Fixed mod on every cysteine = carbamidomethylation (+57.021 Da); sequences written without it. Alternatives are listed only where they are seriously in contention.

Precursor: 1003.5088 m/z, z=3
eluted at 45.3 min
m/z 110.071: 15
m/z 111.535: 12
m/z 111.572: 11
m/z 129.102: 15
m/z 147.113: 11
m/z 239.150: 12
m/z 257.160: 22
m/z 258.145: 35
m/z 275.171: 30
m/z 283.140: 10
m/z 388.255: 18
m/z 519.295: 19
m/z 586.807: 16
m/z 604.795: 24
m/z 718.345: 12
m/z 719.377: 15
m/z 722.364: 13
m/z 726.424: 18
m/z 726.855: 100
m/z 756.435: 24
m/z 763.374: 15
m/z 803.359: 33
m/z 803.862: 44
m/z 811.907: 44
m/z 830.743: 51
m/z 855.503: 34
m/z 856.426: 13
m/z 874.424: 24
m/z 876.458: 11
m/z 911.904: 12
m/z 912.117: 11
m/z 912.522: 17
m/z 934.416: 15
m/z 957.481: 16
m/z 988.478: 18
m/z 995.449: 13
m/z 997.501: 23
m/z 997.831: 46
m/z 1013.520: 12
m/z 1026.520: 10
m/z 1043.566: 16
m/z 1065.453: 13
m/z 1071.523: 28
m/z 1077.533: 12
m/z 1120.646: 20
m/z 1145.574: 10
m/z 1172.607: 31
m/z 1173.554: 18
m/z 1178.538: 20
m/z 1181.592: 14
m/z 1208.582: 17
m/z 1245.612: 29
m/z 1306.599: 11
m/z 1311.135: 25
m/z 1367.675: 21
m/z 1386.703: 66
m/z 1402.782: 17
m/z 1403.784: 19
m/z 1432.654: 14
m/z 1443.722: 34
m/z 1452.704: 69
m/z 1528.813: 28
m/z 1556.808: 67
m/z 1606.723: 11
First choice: VRSGVSGIVGMEVDGLPFHNTHAEMIQK, probability 99%
Formula: C130H210N38O40S2; Calculated mass: 3007.5008 Da; Share of listed intensity explained: 68%; Backbone bonds with an ion: 17 of 27; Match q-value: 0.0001; Protein match: D-glutamate cyclase, mitochondrial (DGLUCY, Q7Z3D6); Position in protein: 580-607; Measured neutral mass: 3007.505 Da
Peak identities: 110.071 is immonium H; 129.102 is y1-H2O; 147.113 is y1; 239.150 is b2-NH3; 257.160 is y2-H2O; 258.145 is y2-NH3; 275.171 is y2; 388.255 is y3; 519.295 is y4; 586.807 is b12++; 604.795 is y10++; 718.345 is y12-NH3++; 719.377 is y6; 722.364 is b15++; 726.855 is y12++; 756.435 is b8; 811.907 is y14++; 855.503 is b9; 856.426 is y7; 912.522 is b10; 957.481 is y8; 997.501 is p-H2O+++; 997.831 is p-NH3+++; 1026.520 is b20++; 1043.566 is b11; 1071.523 is y9; 1145.574 is b22++; 1172.607 is b12; 1208.582 is y10; 1245.612 is b24++; 1311.135 is b25++; 1367.675 is b26++; 1386.703 is b14; 1443.722 is b15; 1452.704 is y12; 1528.813 is a16; 1556.808 is b16
Probable second peptide in the scan: LAENFCVCHLATGDMLR (2+), giving 763.374 is y7; 876.458 is y8; 1013.520 is y9; 1173.554 is y10; 1432.654 is y12

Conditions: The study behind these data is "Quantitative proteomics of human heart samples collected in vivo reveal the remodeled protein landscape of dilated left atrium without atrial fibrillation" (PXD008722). Source organism: Homo sapiens. Digestion of the proteins employed trypsin. MS/MS on Q Exactive, fragmentation by HCD.